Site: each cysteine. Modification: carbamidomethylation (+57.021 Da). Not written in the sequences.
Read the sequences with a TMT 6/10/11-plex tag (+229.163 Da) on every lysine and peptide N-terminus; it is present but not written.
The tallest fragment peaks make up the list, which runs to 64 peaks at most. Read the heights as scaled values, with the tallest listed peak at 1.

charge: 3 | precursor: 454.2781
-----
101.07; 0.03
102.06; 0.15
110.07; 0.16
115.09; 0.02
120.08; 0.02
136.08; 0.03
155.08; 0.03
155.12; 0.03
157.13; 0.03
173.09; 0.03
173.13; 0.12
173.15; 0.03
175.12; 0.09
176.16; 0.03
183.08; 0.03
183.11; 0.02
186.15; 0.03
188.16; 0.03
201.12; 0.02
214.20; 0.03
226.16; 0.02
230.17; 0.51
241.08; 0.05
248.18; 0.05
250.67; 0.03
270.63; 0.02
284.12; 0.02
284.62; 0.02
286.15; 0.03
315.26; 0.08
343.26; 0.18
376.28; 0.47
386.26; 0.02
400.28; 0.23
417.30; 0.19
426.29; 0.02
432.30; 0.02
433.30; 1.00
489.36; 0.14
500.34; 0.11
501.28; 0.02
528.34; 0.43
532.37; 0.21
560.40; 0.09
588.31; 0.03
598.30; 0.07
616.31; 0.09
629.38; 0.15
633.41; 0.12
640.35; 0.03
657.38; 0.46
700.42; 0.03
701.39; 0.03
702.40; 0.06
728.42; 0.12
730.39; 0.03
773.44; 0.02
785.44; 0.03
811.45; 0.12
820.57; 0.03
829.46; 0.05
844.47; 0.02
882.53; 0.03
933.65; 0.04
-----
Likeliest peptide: LGQEATVGK
Match confidence: 99%
PTMs: only the fixed ones
Elemental formula: C54[13C]8H107N13[15N]2O18
Monoisotopic mass: 1359.8128 Da
Explained intensity: 73%
Protein: ATP-citrate synthase (ACLY, P53396)
Species: Homo sapiens
Precursor neutral mass: 1359.812 Da
Peak annotations:
- 376.28: y(1)
- 433.30: y(2)
- 532.37: y(3)
- 633.41: y(4)
- 343.26: b(1)
- 400.28: b(2)
- 528.34: b(3)
- 657.38: b(4)
- 728.42: b(5)
- 829.46: b(6)
- 501.28: y(8)-NH3++
- 640.35: b(4)-NH3
- 811.45: b(6)-H2O
- 315.26: a(1)
- 500.34: a(3)
- 629.38: a(4)
- 700.42: a(5)
- 155.08: int(AT-H2O)
- 173.09: int(AT)
- 173.13: int(TV-CO)
- 183.11: int(TV-H2O)
- 201.12: int(TV)
- 101.07: immonium Q
- 102.06: immonium E
- 230.17: whole tag

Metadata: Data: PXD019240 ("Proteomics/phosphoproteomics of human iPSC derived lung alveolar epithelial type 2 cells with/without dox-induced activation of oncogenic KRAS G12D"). The sample originates from Homo sapiens. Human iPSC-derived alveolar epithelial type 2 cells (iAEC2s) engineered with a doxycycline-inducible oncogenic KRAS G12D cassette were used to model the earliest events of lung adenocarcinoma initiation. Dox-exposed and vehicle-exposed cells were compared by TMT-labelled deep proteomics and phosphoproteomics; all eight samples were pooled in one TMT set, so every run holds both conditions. Recorded for this sample: strain: iPSC line with NKX2-1 GFP and SFTPC tdTomato reporters; material: iPSC-derived alveolar epithelial type 2 cells; genotype: doxycycline-inducible KRAS G12D in AAVS1; extract: whole proteome; tmt mix: doxycycline vs vehicle. Digestion enzyme: trypsin. Which instrument? Q Exactive HF-X. Where isotope peaks gave a fragment's charge, it was converted to its singly charged m/z.